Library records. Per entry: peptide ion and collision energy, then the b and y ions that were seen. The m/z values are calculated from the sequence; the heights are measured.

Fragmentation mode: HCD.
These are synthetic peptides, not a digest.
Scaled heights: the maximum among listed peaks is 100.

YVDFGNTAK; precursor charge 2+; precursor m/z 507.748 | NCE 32
147.113 5 y1
218.150 9 y2
263.139 31 b2
319.198 15 y3
376.682 1 y7++
378.166 11 b3
426.217 1 y8++
433.241 5 y4
490.262 21 y5
637.330 29 y6
752.357 100 y7
797.346 1 b7
851.426 16 y8

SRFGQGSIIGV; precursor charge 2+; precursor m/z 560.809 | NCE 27
118.086 9 y1
175.108 43 y2
244.140 2 b2
288.192 21 y3
288.648 1 b5++
317.159 1 b6++
360.675 8 b7++
391.209 1 b3
401.276 1 y4
417.217 9 b8++
448.230 1 b4
473.759 3 b9++
502.270 3 b10++
545.329 1 y6
576.289 5 b5
633.310 4 b6
720.342 25 b7
730.409 1 y8
833.426 100 b8
877.478 1 y9
946.510 43 b9
1003.532 12 b10

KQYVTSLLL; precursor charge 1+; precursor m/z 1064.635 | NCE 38
257.161 63 b2
420.224 100 b3
519.293 69 b4
620.340 24 b5
707.372 28 b6
820.456 23 b7